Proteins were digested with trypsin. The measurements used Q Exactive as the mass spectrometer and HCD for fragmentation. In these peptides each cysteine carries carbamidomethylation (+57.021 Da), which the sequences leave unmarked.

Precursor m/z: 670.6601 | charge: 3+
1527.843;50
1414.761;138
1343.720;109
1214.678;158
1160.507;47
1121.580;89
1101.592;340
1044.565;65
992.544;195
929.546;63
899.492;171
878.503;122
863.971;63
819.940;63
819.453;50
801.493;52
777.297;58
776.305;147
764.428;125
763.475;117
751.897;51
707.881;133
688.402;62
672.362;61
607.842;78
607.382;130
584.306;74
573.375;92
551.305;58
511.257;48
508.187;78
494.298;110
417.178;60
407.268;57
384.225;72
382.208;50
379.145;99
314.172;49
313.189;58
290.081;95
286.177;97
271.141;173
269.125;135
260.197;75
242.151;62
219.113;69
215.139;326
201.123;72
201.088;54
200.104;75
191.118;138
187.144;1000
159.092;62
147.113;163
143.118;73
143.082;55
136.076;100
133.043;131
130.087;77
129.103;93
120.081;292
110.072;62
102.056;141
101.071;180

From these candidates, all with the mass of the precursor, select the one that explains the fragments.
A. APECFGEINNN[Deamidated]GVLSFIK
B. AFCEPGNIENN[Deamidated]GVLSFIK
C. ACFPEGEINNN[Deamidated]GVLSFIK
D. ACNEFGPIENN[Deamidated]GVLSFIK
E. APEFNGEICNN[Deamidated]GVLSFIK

Result: B, AFCEPGNIENN[Deamidated]GVLSFIK. Matched ions (b and y): 8 for A, 14 for B, 9 for C, 10 for D and 8 for E.

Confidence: 98%
Assigned peaks: {"102.056": "Imm-E", "120.081": "Imm-F", "129.103": "y1-H2O", "130.087": "y1-NH3", "133.043": "Imm-C(cam)", "147.113": "y1", "191.118": "a2", "219.113": "b2", "260.197": "y2", "269.125": "int. PGN", "379.145": "b3", "382.208": "int. PGNI", "407.268": "y3", "494.298": "y4", "508.187": "b4", "607.382": "y5", "751.897": "y14^2+", "763.475": "y7", "776.305": "b7", "878.503": "y8", "992.544": "y9", "1121.580": "y10"}